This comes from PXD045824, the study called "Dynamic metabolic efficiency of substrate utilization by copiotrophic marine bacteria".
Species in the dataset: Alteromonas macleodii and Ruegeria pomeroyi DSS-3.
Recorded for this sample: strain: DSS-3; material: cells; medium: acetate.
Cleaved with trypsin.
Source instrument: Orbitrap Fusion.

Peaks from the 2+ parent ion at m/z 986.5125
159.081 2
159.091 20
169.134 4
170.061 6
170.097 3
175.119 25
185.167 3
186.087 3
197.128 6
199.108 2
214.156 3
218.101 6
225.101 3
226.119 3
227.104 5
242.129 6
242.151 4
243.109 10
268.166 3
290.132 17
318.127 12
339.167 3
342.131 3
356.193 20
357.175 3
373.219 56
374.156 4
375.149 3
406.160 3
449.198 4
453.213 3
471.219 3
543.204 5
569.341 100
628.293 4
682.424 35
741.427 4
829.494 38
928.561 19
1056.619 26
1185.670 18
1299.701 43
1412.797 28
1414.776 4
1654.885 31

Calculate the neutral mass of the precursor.
By the relation M = (m/z − 1.00728) × 2, M is 1971.010 Da.

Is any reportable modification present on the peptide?
None to report.

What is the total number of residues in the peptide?
17 residues long.

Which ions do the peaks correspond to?
y1 (175.119) | y3 (373.219) | y5 (569.341) | y6 (682.424) | y7 (829.494) | y8 (928.561) | y9 (1056.619) | y10 (1185.670) | y11 (1299.701) | y12 (1412.797) | y15 (1654.885) | b2 (318.127) | b3 (375.149) | y3-NH3 (356.193) | b5-NH3 (543.204) | a2 (290.132) | internal-PV-CO (169.134) | internal-GQ (186.087) | internal-PV (197.128) | internal-PT (199.108) | internal-QL-CO (214.156) | internal-QL (242.151) | internal-GGQ (243.109) | internal-LNE-H2O (339.167) | internal-LNE (357.175) | internal-NEQV (471.219) | immonium W (159.091)

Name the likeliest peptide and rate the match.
{"WMGGQLNEQVFLPVPTR": 0.99}